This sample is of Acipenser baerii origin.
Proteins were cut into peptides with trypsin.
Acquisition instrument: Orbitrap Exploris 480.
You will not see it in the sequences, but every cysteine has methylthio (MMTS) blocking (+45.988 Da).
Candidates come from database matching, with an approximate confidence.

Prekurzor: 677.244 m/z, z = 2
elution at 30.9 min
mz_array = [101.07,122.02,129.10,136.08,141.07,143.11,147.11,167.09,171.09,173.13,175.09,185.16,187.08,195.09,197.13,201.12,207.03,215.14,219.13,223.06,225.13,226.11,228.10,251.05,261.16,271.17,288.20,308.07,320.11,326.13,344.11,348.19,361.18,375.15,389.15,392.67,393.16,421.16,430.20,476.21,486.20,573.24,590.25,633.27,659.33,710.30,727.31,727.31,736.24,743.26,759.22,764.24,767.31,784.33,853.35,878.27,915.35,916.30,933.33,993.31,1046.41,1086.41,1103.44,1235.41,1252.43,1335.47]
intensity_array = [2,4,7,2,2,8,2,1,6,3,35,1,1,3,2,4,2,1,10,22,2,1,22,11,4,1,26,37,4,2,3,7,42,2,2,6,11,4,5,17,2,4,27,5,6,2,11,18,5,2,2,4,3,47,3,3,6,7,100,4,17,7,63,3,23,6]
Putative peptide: TCGLCGHNDGER (99%)
Mods: only the fixed ones; Elemental formula: C49H80N18O19S4; Explained intensity: 68%; Bonds covered: 9 of 11; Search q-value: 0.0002
Fragment matches: {"933.33": "y8", "1103.44": "y10", "784.33": "y7", "361.18": "y3", "308.07": "b3", "590.25": "y5", "1252.43": "y11", "223.06": "a2", "727.31": "y6", "1046.41": "y9", "476.21": "y4", "393.16": "a4", "251.05": "b2", "1086.41": "y10-NH3", "916.30": "y8-NH3", "392.67": "y7^2", "736.24": "a7", "993.31": "b9", "421.16": "b4", "764.24": "b7", "767.31": "y7-NH3", "1235.41": "y11-NH3", "878.27": "b8"}